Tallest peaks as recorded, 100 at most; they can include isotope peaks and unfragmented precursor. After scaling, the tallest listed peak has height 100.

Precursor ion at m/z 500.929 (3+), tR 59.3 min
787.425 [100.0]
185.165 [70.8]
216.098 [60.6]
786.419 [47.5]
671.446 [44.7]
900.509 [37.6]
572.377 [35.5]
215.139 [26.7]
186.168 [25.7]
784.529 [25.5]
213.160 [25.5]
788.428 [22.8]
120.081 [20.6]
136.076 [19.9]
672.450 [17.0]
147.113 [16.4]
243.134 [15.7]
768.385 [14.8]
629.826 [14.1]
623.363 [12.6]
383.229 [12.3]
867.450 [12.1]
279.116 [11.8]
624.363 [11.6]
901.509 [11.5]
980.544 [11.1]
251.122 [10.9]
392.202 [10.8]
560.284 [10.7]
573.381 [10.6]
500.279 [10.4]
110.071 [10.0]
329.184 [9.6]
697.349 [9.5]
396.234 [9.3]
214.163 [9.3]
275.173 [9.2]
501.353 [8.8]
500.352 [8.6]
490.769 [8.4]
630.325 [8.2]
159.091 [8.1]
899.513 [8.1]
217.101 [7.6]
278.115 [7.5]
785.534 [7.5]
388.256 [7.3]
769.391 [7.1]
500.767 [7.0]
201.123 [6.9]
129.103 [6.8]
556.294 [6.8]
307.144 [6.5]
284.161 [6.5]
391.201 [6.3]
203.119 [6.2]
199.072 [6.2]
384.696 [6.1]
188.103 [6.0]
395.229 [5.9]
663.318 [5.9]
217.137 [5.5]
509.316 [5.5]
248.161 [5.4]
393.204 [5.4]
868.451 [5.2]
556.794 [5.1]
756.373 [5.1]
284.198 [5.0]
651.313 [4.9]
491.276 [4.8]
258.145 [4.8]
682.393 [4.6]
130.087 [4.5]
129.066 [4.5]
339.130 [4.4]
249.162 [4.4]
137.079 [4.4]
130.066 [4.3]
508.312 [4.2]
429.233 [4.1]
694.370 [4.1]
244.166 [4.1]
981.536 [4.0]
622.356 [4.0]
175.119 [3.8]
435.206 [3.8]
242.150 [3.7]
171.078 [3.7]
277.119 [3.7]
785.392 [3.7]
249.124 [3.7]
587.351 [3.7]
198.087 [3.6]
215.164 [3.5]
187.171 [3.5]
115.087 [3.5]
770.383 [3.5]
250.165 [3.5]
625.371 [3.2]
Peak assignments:
- y1 +K, 147.113
- y2 +C(cam), 307.144
- y5 +GPV, 560.284
- y6 +H, 697.349
- y7 +A, 768.385
- y7 2+, 384.696
- y8 +V, 867.450
- y9 +L, 980.544
- y9 2+, 490.769
- y10 2+ +M, 556.294
- y11 2+ +F, 629.826
- b2 +LE, 243.134
- y1-H2O, 129.103
- y1-NH3, 130.087
- b7-H2O, 786.419
- a2, 215.139
- internal LVA, 284.198
- internal FML, 392.202
- immonium H, 110.071
- immonium F, 120.081
- internal FML M+1, 393.204
- y10 2+ M+1, 556.794
- y11 2+ M+1, 630.325
- y7 M+1, 769.391
- y8 M+1, 868.451
Candidate peptides:
1. LEFMLVAHGPVC(cam)K | 0.99
Molecular formula: C68H109N17O17S2
Matched intensity: 25%
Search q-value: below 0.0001
Organism: Mus musculus
Order taken from the database: L1-E2, G9-V11

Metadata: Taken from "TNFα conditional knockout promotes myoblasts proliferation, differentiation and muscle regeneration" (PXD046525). The sample originates from Mus musculus. The study asks how loss of TNFα in muscle affects myoblast differentiation and which proteins in the TNFα pathway change. Primary myoblasts from floxed control and TNFα conditional knockout mice were differentiated for 2 days, and their nuclear and cytoplasmic proteins were profiled separately. Conditions of this sample: material: primary myoblasts; genotype: floxed control (Tnf flox); time: 2 days differentiation; extract: nuclear protein fraction. Proteolytic enzyme: trypsin. Note that the data were acquired on Orbitrap Exploris 480 with HCD fragmentation.